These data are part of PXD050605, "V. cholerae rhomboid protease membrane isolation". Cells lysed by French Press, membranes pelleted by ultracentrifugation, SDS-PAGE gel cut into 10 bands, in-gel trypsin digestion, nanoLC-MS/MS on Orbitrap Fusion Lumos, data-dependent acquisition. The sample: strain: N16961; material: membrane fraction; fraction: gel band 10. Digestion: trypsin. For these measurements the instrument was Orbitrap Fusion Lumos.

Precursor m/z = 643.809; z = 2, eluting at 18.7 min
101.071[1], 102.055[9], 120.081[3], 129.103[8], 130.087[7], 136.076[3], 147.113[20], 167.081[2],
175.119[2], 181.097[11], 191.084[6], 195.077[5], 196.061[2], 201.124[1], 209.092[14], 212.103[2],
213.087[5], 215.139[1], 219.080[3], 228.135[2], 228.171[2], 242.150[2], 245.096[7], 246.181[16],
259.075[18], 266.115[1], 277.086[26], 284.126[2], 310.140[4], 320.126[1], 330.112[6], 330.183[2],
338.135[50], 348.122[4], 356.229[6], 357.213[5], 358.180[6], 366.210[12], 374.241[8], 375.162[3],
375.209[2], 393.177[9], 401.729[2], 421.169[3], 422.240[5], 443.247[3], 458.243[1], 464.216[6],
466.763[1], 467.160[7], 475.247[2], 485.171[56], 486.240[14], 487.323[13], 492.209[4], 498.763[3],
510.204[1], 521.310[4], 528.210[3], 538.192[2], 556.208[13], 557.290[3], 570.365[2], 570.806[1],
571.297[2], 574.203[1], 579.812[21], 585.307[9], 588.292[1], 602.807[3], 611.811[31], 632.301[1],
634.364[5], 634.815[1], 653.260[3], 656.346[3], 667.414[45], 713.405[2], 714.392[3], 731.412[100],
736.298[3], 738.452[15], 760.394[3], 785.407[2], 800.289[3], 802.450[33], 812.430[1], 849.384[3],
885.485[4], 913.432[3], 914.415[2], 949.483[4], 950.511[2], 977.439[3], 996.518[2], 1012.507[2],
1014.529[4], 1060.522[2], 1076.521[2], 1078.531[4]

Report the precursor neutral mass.
From (m/z − 1.00728) × 2 we get 1285.603 Da.

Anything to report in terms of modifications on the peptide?
Yes - cyclisation to pyroglutamate on the N-terminus, oxidation on M4 and oxidation on M7.

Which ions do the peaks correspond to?
y1 +K: 147.113
y2 +V: 246.181
y3 +Q: 374.241
y4 +L: 487.323
y5 +M(ox): 634.364
y6 +P: 731.412
y6²⁺: 366.210
y7 +A: 802.450
y7²⁺: 401.729
y8 +M(ox): 949.483
y8²⁺: 475.247
y9 +E: 1078.531
y10²⁺ +P: 588.292
b2 +(pyro)-QP: 209.092
b3 +E: 338.135
b4 +M(ox): 485.171
b5 +A: 556.208
b6 +P: 653.260
b7 +M(ox): 800.289
y1-H2O: 129.103
y1-NH3: 130.087
y2-H2O: 228.171
y3-H2O: 356.229
y3-NH3: 357.213
y5-CH4SO: 570.365
y6-CH4SO: 667.414
y6-NH3: 714.392
y7-CH4SO: 738.452
y8-CH4SO: 885.485
y8-CH4SO²⁺: 443.247
y9-CH4SO: 1014.529
y9-H2O: 1060.522
b2-H2O: 191.084
b3-H2O: 320.126
b4-CH4SO: 421.169
b4-H2O: 467.160
b5-CH4SO: 492.209
b5-H2O: 538.192
b7-CH4SO: 736.298
b8-CH4SO: 849.384
b9-CH4SO: 977.439
a2: 181.097
a3: 310.140
a5: 528.210
prec-CH4SO²⁺: 611.811
internal M(ox)A: 219.080
internal QV: 228.135
internal LQ: 242.150
internal PM(ox): 245.096
internal EM(ox)-H2O: 259.075
internal EM(ox): 277.086
internal EM(ox)A-H2O: 330.112
internal EM(ox)A: 348.122
internal PM(ox)L: 358.180
internal PM(ox)LQ: 486.240
internal PM(ox)LQV: 585.307
imm. Q: 101.071
imm. E: 102.055

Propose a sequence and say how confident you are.
(pyro)-QPEM(ox)APM(ox)LQVK [secure]